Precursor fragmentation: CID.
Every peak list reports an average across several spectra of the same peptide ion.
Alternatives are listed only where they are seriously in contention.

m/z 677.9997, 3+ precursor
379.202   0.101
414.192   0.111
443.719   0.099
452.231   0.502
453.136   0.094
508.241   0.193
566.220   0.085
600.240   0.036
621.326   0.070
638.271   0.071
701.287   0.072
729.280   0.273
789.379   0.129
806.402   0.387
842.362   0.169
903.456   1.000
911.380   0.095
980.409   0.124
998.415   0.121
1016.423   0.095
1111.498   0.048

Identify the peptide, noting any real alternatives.
LYYC[+57.0215]EISSLPQGIEGFR (confidence 99%)

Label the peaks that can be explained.
379.202 (y3); 443.719 (y8-17^2); 452.231 (y8^2); 453.136 (YC[+57.0215]E internal); 508.241 (y4); 566.220 (YC[+57.0215]EI internal); 600.240 (b4); 621.326 (y5); 701.287 (a5); 729.280 (b5); 789.379 (y7-17); 806.402 (y7); 842.362 (b6); 903.456 (y8); 911.380 (b7-18); 998.415 (b8-18); 1016.423 (b8); 1111.498 (b9-18)

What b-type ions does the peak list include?
b4, b5, b6 and b8.

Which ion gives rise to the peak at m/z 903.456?
The ion y8 gives the peak at m/z 903.456; it corresponds to the last 8 residues (PQGIEGFR), charge 1+.

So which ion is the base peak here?
m/z 903.456, ion y8, the last 8 residues (PQGIEGFR), charge 1+.

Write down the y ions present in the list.
y3, y4, y5, y7 and y8.